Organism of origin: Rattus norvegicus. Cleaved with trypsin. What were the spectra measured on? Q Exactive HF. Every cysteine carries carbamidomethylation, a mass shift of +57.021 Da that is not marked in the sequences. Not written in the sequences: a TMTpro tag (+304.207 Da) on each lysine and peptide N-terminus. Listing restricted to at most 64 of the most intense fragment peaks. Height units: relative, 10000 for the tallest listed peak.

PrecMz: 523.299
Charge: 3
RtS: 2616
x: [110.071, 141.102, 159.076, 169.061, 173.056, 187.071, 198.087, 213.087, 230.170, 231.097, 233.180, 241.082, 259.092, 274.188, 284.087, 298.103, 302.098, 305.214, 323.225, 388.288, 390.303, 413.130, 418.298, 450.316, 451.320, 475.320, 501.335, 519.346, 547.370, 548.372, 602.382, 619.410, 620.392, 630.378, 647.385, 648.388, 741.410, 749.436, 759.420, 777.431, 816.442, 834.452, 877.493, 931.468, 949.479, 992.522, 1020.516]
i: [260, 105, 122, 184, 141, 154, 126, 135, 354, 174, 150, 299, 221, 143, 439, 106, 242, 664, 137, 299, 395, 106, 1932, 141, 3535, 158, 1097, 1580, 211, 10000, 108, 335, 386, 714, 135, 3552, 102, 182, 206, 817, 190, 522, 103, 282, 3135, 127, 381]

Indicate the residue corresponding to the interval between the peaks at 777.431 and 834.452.
The spacing of 57.021 matches glycine (G), whose residue mass is 57.021.

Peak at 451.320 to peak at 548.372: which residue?
The gap comes to 97.052. The residue that fits is proline (P), residue mass 97.053.

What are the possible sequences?
LTEEGDAPK
Estimated probability: 0.99

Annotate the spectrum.
internal EG-28 at 159.076 | internal EG-18 at 169.061 | internal GD at 173.056 | internal EG at 187.071 | internal TE-18 at 213.087 | internal TE at 231.097 | internal EE-18 at 241.082 | internal EE at 259.092 | internal EGD-18 at 284.087 | internal EGD at 302.098 | whole tag at 305.214 | a1 at 390.303 | b1 at 418.298 | y1 at 451.320 | b2-18 at 501.335 | b2 at 519.346 | y2 at 548.372 | y3-17 at 602.382 | y3 at 619.410 | a3 at 620.392 | b3-18 at 630.378 | b3 at 648.388 | a4 at 749.436 | b4-18 at 759.420 | b4 at 777.431 | b5-18 at 816.442 | b5 at 834.452 | b6-18 at 931.468 | b6 at 949.479 | a7 at 992.522 | b7 at 1020.516

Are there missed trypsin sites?
No.

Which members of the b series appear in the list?
b1, b2, b3, b4, b5, b6 and b7.

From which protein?
A-kinase anchor protein 12 (Akap12, Q5QD51), residues 1645 to 1653.

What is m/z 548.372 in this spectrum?
Identity of m/z 548.372: y2 - the last 2 residues (PK), charge 1+.